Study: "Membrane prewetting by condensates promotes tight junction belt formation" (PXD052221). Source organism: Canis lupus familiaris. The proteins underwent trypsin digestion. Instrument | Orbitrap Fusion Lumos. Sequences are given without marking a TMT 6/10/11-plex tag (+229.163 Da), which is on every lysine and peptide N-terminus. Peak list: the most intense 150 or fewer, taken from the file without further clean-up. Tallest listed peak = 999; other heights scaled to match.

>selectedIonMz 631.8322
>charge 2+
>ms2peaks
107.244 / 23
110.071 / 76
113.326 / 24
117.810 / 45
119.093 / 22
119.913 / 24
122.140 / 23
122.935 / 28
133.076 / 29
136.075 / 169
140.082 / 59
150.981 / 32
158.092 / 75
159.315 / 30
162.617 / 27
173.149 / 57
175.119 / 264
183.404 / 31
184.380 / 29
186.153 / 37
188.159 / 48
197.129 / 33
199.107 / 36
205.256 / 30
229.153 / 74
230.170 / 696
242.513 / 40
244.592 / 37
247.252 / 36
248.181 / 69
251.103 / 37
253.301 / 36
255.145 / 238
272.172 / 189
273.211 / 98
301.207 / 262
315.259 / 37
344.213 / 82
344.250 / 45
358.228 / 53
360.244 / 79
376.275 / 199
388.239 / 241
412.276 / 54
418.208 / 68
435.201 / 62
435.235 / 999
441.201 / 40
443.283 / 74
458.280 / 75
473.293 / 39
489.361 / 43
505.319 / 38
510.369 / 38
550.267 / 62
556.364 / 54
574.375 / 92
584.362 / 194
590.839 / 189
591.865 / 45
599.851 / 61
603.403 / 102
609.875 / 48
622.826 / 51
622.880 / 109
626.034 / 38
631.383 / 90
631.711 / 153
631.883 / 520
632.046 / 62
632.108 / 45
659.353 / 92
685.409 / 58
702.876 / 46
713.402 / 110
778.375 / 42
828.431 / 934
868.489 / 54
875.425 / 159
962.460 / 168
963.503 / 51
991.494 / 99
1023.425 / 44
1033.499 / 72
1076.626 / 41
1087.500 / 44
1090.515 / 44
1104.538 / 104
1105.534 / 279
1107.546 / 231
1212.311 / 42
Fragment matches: Y immonium (136.075), y1-NH3 (158.092), y1 (175.119), int PV (197.129), cleaved tag (230.170), y2-NH3 (255.145), y2 (272.172), a1 (273.211), b1 (301.207), a2 (360.244), b2 (388.239), y3-NH3 (418.208), y3 (435.235), int PVED (441.201), y4 (550.267), a4 (556.364), b4 (584.362), p-H2O 2+ (622.826), a5 (685.409), b5 (713.402), y6 (778.375), b6 (828.431), y7 (875.425), y8 (962.460), a7 (963.503), b7 (991.494)
Likeliest peptide: ASPVEDYPR, 99%
Precursor error: -0.6 ppm
Cleavages seen: 8 of 8
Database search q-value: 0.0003
Precursor neutral mass: 1261.650 Da